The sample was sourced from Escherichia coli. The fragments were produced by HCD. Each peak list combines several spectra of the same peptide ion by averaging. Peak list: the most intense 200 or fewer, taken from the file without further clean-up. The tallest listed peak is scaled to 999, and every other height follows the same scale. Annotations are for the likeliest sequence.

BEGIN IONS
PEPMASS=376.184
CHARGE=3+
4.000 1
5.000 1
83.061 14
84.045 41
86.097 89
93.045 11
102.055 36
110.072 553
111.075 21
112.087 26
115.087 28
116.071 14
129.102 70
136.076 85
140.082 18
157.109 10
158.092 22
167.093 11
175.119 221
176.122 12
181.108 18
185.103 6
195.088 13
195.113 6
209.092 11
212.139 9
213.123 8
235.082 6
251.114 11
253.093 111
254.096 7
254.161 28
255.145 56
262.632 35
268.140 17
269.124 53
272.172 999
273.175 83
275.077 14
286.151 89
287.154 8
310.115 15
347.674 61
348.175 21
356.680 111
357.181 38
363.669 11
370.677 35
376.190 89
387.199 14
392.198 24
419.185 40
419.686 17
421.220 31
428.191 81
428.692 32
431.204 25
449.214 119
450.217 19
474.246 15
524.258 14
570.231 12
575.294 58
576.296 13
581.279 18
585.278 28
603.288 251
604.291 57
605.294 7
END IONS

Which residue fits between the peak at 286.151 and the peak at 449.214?
Here the gap is 163.063, a match for tyrosine (Y) with its residue mass of 163.063.

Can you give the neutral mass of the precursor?
The neutral mass is 1125.530 Da, from (m/z − 1.00728) × 3.

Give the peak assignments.
84.045 = imm(E-H2O); 102.055 = a1; 110.072 = imm(H); 111.075 = imm(H) isotope; 112.087 = imm(R-NH3); 136.076 = imm(Y); 157.109 = y1-H2O; 158.092 = y1-NH3; 167.093 = internal GH-CO; 175.119 = y1; 176.122 = y1 isotope; 195.088 = internal GH; 253.093 = internal HD; 254.096 = internal HD isotope; 254.161 = y2-H2O; 255.145 = y2-NH3; 262.632 = y4++; 268.140 = b2-H2O; 269.124 = b2-NH3; 272.172 = y2; 273.175 = y2 isotope; 286.151 = b2; 287.154 = b2 isotope; 310.115 = internal GHD; 370.677 = b6++; 376.190 = precursor+++; 387.199 = y3; 419.185 = b7-H2O++; 419.686 = b7-H2O++ isotope; 421.220 = a3; 428.191 = b7++; 428.692 = b7++ isotope; 431.204 = b3-H2O; 449.214 = b3; 450.217 = b3 isotope; 474.246 = internal RYPG; 524.258 = y4; 575.294 = a5; 576.296 = a5 isotope; 581.279 = y5; 585.278 = b5-H2O; 603.288 = b5; 604.291 = b5 isotope; 605.294 = b5 2nd isotope

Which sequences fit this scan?
ERYPGHDPR
Probability: 0.99
Other candidates: none

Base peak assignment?
The signal at m/z 272.172 is annotated y2: the last 2 residues (PR), charge 1+.

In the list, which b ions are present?
b2, b3, b5, b6 and b7.